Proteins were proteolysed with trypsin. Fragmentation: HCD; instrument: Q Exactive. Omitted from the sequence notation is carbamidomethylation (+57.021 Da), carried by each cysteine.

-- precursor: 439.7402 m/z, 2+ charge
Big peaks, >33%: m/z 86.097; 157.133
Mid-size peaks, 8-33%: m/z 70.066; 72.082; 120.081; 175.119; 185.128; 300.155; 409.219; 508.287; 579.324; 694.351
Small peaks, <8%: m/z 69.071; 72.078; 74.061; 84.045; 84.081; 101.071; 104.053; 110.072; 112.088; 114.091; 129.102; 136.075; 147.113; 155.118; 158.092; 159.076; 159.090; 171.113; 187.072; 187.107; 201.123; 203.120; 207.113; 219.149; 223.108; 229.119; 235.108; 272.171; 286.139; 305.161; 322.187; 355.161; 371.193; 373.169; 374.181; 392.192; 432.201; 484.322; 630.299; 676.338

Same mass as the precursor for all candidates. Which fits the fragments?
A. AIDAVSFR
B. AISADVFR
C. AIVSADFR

It is A, AIDAVSFR.

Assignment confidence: 0.99
Assignments:
175.119,y1 +R
322.187,y2 +F
409.219,y3 +S
508.287,y4 +V
579.324,y5 +A
694.351,y6 +D
185.128,b2 +AI
300.155,b3 +D
371.193,b4 +A
158.092,y1-NH3
305.161,y2-NH3
392.192,y3-NH3
676.338,y6-H2O
157.133,a2
159.076,internal DA-CO
171.113,internal AV
187.072,internal DA
187.107,internal VS
201.123,internal ID-CO
207.113,internal SF-CO
229.119,internal ID
235.108,internal SF
286.139,internal DAV
373.169,internal DAVS
72.082,imm(V)
86.097,imm(L/I)
112.088,imm(R-NH3)
120.081,imm(F)